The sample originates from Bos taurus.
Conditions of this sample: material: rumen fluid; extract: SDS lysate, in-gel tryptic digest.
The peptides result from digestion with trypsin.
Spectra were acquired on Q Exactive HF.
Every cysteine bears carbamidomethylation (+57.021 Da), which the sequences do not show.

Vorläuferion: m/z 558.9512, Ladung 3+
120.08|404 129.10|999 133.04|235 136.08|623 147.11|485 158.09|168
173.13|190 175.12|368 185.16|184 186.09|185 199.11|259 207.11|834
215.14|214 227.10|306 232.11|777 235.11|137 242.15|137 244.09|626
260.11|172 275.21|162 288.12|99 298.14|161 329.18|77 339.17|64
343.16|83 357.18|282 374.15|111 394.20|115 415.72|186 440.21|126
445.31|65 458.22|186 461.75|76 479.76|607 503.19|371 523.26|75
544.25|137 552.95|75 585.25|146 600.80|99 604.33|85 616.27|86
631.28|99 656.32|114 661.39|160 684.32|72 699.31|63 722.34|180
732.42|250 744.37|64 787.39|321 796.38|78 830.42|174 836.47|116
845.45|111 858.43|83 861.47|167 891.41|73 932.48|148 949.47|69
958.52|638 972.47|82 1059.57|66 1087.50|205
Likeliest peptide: CVNELTPEASEAVKK, probability 99%
Modifications: only the fixed ones
Molecular formula: C70H119N19O26S
Monoisotopic mass: 1673.8294 Da
Error: +1.4 ppm
Cleavages seen: 11 of 14
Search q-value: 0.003
Neutral mass: 1673.832 Da
Residues the ladder does not order: C1-V2, S10-E11, A12-V13
Annotated peaks:
y1-H2O 129.10
a2 232.11
y9 958.52
y9^2 479.76
y1 147.11
b4 503.19
int(NEL) 357.18
y7 732.42
a1 133.04
int(NELT) 458.22
b2 260.11
y8 861.47
y2 275.21
int(PEA) 298.14
y6 661.39
int(PEASEA) 585.25
b3 374.15
int(EAS) 288.12
b5 616.27
int(VNE) 343.16
p-H2O^3 552.95
y10 1059.57
y4 445.31
int(NEL-H2O) 339.17
b6-H2O 699.31